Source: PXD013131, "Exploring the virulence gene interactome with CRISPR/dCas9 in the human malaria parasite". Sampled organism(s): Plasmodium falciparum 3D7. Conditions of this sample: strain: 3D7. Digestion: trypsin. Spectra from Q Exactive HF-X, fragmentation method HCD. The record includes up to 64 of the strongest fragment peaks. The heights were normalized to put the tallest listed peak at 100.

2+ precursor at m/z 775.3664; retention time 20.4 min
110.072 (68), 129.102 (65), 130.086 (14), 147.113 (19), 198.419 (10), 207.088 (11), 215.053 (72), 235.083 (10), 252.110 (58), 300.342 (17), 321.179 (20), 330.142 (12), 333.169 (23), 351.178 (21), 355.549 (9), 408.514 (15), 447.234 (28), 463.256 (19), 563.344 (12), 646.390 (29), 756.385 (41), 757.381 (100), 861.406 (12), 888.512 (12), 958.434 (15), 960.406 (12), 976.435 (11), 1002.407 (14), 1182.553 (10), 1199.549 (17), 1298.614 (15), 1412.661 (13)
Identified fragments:
H immonium	110.072
y1-H2O	129.102
b2	252.110
b3-H2O	333.169
b3	351.178
y3	321.179
y1	147.113
y5	463.256
y11	1199.549
b8	958.434
y12	1298.614
y1-NH3	130.086
y13	1412.661
b2-NH3	235.083
Peptide: HNVQNTTYEAASSK (0.99)
Formula: C64H100N20O25
Theoretical neutral mass: 1548.7168 Da
Explained intensity: 47%
Backbone bonds with an ion: 7 of 13
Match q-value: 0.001
Source protein: Leucine carboxyl methyltransferase 1 (PF3D7_1439700, Q8IL72)
Protein's organism: Plasmodium falciparum
Observed mass: 1548.718 Da
Order not shown by the fragments: Q4-Y8